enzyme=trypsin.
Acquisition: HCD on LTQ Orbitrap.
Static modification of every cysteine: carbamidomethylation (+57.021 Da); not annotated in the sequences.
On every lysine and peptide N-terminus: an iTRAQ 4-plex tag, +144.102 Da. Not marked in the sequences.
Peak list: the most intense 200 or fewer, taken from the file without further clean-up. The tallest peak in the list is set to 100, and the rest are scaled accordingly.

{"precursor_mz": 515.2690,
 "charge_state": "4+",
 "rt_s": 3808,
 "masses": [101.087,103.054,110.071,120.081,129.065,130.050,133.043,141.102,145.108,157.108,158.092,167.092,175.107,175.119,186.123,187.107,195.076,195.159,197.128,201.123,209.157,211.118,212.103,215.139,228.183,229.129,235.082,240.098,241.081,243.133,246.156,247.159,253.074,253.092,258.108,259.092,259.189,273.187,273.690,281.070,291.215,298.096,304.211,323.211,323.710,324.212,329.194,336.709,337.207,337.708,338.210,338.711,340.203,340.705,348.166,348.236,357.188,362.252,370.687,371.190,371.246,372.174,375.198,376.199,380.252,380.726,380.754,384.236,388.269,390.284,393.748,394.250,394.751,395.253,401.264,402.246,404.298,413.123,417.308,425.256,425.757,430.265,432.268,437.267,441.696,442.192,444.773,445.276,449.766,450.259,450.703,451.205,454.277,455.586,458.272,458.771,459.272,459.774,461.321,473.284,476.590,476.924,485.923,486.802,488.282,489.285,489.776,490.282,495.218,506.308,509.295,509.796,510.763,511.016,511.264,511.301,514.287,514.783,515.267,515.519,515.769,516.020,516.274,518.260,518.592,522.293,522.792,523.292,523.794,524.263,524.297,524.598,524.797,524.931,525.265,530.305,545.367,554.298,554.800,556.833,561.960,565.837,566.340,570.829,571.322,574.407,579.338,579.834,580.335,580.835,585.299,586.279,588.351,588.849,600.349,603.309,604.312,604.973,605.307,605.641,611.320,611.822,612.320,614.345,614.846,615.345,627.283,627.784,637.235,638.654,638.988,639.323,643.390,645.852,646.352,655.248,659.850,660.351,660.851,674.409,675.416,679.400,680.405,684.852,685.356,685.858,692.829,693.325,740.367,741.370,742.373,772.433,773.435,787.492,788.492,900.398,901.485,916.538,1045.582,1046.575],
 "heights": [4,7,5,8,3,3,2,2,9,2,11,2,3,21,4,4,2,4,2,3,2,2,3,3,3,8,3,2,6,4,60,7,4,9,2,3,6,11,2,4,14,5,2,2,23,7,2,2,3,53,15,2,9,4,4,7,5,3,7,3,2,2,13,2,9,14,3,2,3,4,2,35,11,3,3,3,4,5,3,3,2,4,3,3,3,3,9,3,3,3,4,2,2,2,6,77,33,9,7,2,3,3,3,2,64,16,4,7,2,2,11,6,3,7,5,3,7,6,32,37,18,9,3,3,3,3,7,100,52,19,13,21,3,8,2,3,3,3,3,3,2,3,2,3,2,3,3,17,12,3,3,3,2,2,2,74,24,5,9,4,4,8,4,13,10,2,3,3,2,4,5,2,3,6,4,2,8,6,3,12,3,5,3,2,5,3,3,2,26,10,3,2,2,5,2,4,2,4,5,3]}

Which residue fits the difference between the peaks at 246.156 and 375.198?
The peaks are 129.042 apart, matching glutamate (E) with residue mass 129.043.

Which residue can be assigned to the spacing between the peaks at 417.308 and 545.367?
The two peaks differ by 128.059; this matches glutamine (Q), residue mass 128.059.

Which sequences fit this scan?
KQELEEICHDLEAR [secure]

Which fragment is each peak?
110.071 → imm(H)
133.043 → imm(C(cam))
145.108 → cleaved tag
157.108 → y1-H2O
158.092 → y1-NH3
175.119 → y1
209.157 → b1++
215.139 → int EL-CO
229.129 → y2-NH3
240.098 → int QE-H2O
241.081 → int EE-H2O
243.133 → int EL
246.156 → y2
247.159 → y2 isotope
253.092 → int HD
258.108 → int QE
259.092 → int EE
273.187 → b2++
273.690 → b2++ isotope
298.096 → int CH
329.194 → b3-NH3++
337.708 → b3++
338.210 → b3++ isotope
338.711 → b3++ 2nd isotope
357.188 → y3-H2O
370.687 → y6++
371.190 → int QEL
372.174 → int ELE
375.198 → y3
376.199 → y3 isotope
394.250 → b4++
394.751 → b4++ isotope
395.253 → b4++ 2nd isotope
413.123 → int CHD
417.308 → b1
441.696 → y7-H2O++
442.192 → y7-NH3++
449.766 → b5-H2O++
450.259 → b5-NH3++
450.703 → y7++
451.205 → y7++ isotope
458.771 → b5++
459.272 → b5++ isotope
459.774 → b5++ 2nd isotope
485.923 → b9+++
488.282 → y4
489.285 → y4 isotope
495.218 → int HDLE
510.763 → precursor-H2O++++
511.016 → precursor-NH3++++
511.264 → precursor-NH3++++ isotope
515.267 → precursor++++
515.519 → precursor++++ isotope
515.769 → precursor++++ 2nd isotope
516.020 → precursor++++ 3rd isotope
523.292 → b6++
523.794 → b6++ isotope
524.263 → b10+++
524.297 → b6++ 2nd isotope
524.598 → b10+++ isotope
524.797 → b6++ 3rd isotope
524.931 → b10+++ 2nd isotope
525.265 → b10+++ 3rd isotope
545.367 → b2
561.960 → b11+++
570.829 → b7-H2O++
571.322 → b7-NH3++
579.834 → b7++
580.335 → b7++ isotope
580.835 → b7++ 2nd isotope
585.299 → y5-H2O
586.279 → y5-NH3
603.309 → y5
604.312 → y5 isotope
604.973 → b12+++
605.307 → b12+++ isotope
605.641 → b12+++ 2nd isotope
627.283 → y10-H2O++
627.784 → y10-H2O++ isotope
659.850 → b8++
660.351 → b8++ isotope
660.851 → b8++ 2nd isotope
674.409 → b3
675.416 → b3 isotope
692.829 → y11++
693.325 → y11++ isotope
740.367 → y6
741.370 → y6 isotope
742.373 → y6 2nd isotope
787.492 → b4
788.492 → b4 isotope
900.398 → y7
916.538 → b5
1045.582 → b6

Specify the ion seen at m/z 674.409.
m/z 674.409 is b3: the first 3 residues (KQE), charge 1+.